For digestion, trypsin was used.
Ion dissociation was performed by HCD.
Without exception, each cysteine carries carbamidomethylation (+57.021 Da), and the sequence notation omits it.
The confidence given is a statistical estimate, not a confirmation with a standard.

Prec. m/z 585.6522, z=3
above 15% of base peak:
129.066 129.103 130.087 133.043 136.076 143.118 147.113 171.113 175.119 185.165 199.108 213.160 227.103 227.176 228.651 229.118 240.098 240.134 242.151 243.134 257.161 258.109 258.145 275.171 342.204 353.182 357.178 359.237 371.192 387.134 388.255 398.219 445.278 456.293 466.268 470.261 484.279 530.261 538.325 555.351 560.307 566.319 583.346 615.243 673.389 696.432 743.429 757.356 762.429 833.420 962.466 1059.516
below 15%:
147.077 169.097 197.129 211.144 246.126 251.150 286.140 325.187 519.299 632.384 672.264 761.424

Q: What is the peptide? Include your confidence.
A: LVEQLLPECLDGLQK (high, 99%)

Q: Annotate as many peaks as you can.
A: [(129.103, "y1-H2O"), (130.087, "y1-NH3"), (133.043, "immonium C(cam)"), (143.118, "internal-GL-CO"), (147.113, "y1"), (171.113, "internal-GL"), (185.165, "a2"), (199.108, "internal-PE-CO"), (211.144, "internal-LP"), (213.160, "b2"), (227.103, "internal-PE"), (227.176, "internal-LL"), (229.118, "internal-VE"), (240.098, "internal-EQ-H2O"), (242.151, "internal-QL"), (257.161, "y2-H2O"), (258.109, "internal-EQ"), (258.145, "y2-NH3"), (275.171, "y2"), (286.140, "internal-LDG"), (342.204, "b3"), (353.182, "internal-EQL-H2O"), (357.178, "internal-VEQ"), (371.192, "internal-EQL"), (387.134, "internal-PEC"), (388.255, "y3"), (445.278, "y4"), (470.261, "b4"), (484.279, "internal-EQLL"), (530.261, "y9 2+"), (555.351, "a5"), (560.307, "y5"), (566.319, "b5-NH3"), (583.346, "b5"), (615.243, "internal-PECLD"), (672.264, "internal-PECLDG"), (673.389, "y6"), (696.432, "b6"), (833.420, "y7"), (962.466, "y8"), (1059.516, "y9")]